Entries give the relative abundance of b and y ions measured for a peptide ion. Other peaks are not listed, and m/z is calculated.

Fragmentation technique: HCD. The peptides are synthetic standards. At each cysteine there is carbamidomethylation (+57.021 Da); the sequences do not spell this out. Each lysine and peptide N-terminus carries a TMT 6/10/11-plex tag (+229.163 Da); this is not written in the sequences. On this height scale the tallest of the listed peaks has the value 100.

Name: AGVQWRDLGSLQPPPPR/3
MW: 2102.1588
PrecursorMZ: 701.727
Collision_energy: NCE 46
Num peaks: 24
175.119 56 y1
233.642 6 y4²⁺
272.172 32 y2
301.207 22 b1
358.229 48 b2
369.224 49 y3
457.297 74 b3
464.272 10 b6²⁺
466.277 72 y4
521.785 31 b7²⁺
563.330 93 y5
578.327 6 b8²⁺
585.356 78 b4
606.838 25 b9²⁺
650.354 100 b10²⁺
691.389 8 y6
706.896 28 b11²⁺
770.925 34 b12²⁺
771.435 38 b5
804.473 6 y7
891.505 5 y8
948.526 16 y9
1061.610 14 y10
1176.637 7 y11

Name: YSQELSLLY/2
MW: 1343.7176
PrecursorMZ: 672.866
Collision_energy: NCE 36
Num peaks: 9
182.081 19 y1
295.165 11 y2
393.234 8 b1
480.266 10 b2
608.324 38 b3
737.367 94 b4
850.451 36 b5
937.483 100 b6
1050.567 23 b7

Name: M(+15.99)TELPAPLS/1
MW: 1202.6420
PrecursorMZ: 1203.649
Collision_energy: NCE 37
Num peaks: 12
219.134 3 y2
316.187 42 y3
377.206 18 b1
387.224 6 y4
478.253 11 b2
484.277 10 y5
597.361 3 y6
607.296 100 b3
720.380 43 b4
726.403 2 y7
817.433 7 b5
888.470 8 b6

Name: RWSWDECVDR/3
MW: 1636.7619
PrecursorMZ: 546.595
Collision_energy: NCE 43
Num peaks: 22
175.119 100 y1
193.639 12 b1²⁺
275.126 1 y4²⁺
286.679 3 b2²⁺
290.146 13 y2
330.195 5 b3²⁺
386.271 9 b1
389.214 13 y3
423.235 3 b4²⁺
480.748 71 b5²⁺
545.269 19 b6²⁺
549.245 21 y4
625.285 6 b7²⁺
659.383 2 b3
678.288 21 y5
732.332 4 b9²⁺
793.315 15 y6
960.489 4 b5
979.394 3 y7
1066.426 3 y8
1089.531 1 b6
1252.505 2 y9

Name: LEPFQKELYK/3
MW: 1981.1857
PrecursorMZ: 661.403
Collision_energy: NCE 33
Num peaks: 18
343.254 28 b1
376.276 22 y1
472.297 68 b2
539.339 23 y2
569.350 3 b3
569.865 12 y5²⁺
601.371 17 b6²⁺
633.895 11 y6²⁺
652.423 24 y3
665.892 36 b7²⁺
707.429 3 y7²⁺
716.418 6 b4
722.434 17 b8²⁺
755.955 100 y8²⁺
781.466 11 y4
803.966 11 b9²⁺
820.477 30 y9²⁺
844.477 4 b5

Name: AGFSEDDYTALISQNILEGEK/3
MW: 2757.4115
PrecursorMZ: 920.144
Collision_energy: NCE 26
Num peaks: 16
120.081 4 immonium F
376.276 80 y1
459.279 9 y6²⁺
505.318 22 y2
562.340 100 y3
691.382 57 y4
721.372 9 b5
804.466 98 y5
951.426 12 b7
1031.593 26 y7
1159.652 14 y8
1246.684 51 y9
1286.574 33 b10
1359.768 16 y10
1399.658 42 b11
1512.742 40 b12

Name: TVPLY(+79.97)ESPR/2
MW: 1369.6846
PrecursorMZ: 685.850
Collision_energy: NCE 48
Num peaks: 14
175.119 42 y1
272.172 50 y2
331.218 100 b1
359.204 30 y3
430.286 67 b2
471.210 3 y7²⁺
488.246 5 y4
527.339 4 b3
640.423 20 b4
731.276 3 y5
844.360 3 y6
883.453 2 b5
941.413 12 y7
1040.481 2 y8